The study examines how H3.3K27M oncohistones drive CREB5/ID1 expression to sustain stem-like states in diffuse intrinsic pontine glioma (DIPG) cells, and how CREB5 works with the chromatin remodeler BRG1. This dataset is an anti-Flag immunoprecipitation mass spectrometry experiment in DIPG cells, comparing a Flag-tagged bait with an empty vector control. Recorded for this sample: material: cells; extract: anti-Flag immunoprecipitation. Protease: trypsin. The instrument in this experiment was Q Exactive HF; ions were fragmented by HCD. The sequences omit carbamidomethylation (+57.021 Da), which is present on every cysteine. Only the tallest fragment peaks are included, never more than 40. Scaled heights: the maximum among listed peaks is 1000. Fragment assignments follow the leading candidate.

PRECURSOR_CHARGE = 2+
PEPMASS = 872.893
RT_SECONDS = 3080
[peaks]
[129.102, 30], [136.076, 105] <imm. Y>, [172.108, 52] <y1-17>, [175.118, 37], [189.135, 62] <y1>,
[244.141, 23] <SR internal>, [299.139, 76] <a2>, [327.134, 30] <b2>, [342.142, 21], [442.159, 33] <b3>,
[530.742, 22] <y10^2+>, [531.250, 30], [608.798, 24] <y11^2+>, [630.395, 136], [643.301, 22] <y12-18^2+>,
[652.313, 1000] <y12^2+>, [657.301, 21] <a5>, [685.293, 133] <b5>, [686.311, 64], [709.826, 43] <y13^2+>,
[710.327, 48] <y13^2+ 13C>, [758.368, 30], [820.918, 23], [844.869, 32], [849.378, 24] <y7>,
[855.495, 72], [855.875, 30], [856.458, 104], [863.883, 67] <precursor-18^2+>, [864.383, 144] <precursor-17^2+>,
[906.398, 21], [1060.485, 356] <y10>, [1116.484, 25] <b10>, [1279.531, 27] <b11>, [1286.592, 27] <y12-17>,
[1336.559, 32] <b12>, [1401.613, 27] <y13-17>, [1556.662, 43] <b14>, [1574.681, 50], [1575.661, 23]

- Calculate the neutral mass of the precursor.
  Evaluating 2 × (m/z − 1.00728) gives 1743.771 Da.

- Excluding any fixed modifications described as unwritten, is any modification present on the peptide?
  Yes, it bears methylation on R15.

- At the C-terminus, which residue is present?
  Arginine (R).

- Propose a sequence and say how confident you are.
  YYDSRPGGYGYGYGR(+14.02) (strong)

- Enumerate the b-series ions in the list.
  b2, b3, b5, b10, b11, b12 and b14.

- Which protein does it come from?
  RNA-binding protein 3 (RBM3, P98179), residues 117 to 131.

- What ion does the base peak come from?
  m/z 652.313 is assigned as y12^2+, that is, the last 12 residues (SRPGGYGYGYGR), charge 2+.

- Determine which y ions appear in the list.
  y1, y7, y10, y11, y12 and y13.